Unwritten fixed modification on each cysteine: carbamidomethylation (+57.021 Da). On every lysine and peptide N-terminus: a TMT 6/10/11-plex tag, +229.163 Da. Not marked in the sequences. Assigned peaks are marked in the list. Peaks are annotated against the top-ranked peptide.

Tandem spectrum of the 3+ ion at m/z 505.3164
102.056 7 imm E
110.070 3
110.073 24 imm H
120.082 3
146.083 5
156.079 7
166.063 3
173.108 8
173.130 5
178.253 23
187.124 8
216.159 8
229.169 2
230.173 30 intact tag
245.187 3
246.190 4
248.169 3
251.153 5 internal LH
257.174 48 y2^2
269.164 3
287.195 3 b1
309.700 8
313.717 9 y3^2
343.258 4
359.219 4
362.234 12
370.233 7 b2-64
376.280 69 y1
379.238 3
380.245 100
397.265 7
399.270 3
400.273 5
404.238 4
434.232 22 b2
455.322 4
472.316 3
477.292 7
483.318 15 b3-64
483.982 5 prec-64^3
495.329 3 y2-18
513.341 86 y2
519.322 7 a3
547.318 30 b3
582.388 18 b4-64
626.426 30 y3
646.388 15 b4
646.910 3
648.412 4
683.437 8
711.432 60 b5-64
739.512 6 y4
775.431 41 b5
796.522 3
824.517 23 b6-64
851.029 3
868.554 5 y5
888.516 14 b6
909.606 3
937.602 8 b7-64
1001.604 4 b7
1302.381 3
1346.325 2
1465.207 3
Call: GM[Oxidation]LVEILHK [0.99]
Precursor error: +11.2 ppm | Matched intensity: 68% | Cleavages seen: 8 of 8 | Source protein: Stage 0 sporulation protein A homolog (Dhaf_3869, B8FS97) | Protein positions: 20-28 | Species: Desulfitobacterium hafniense | Order not fixed by the main ion series: none

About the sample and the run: Origin (species): Desulfitobacterium hafniense DCB-2. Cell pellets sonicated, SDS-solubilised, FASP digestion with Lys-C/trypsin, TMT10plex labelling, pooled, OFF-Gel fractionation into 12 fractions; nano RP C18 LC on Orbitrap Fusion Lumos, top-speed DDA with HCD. Sample details: strain: DCB-2; material: cells; extract: OFF-Gel peptide fraction; fraction: 10. Digest: trypsin. Spectra were recorded on Orbitrap Fusion Lumos using HCD fragmentation.